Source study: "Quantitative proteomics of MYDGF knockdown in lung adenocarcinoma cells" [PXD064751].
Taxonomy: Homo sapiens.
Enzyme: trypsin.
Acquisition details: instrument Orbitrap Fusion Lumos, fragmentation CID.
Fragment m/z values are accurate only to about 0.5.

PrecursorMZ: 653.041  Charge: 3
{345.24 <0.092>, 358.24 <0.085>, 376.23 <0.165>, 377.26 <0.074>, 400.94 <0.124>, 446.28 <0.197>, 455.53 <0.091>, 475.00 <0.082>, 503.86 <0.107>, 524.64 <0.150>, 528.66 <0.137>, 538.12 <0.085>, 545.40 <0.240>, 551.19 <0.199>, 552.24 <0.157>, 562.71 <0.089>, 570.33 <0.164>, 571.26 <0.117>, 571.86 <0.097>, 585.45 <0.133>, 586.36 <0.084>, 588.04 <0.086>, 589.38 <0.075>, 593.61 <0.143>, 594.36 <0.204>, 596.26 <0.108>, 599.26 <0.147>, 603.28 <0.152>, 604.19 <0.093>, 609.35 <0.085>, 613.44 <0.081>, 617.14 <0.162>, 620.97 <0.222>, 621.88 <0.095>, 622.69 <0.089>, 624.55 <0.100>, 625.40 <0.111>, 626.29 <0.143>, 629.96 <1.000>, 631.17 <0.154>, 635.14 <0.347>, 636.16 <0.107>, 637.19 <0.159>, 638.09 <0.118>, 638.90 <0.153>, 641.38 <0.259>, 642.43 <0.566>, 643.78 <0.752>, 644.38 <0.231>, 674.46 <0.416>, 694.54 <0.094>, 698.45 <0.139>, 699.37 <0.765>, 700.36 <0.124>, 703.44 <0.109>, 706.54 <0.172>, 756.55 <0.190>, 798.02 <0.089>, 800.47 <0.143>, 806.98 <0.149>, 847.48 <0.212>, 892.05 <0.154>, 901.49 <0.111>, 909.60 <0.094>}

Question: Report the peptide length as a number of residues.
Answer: 15 residues in total.

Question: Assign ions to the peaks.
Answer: 345.24 is y3, 446.28 is y4, 545.40 is y5, 674.46 is y6, 901.49 is y8, 629.96 is y11²⁺, 694.54 is y12²⁺, 800.47 is y14²⁺, 358.24 is b1, 570.33 is b3, 699.37 is b4, 909.60 is b6, 642.43 is b9²⁺, 756.55 is b11²⁺, 806.98 is b12²⁺, 892.05 is b14²⁺, 700.36 is b4 M+1

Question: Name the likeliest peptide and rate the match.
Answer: (tmt)-QVLEPLM(ox)NLEVTVAR
Certainty: firm

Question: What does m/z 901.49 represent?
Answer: The signal at m/z 901.49 corresponds to y8, namely the last 8 residues (NLEVTVAR), charge 1+.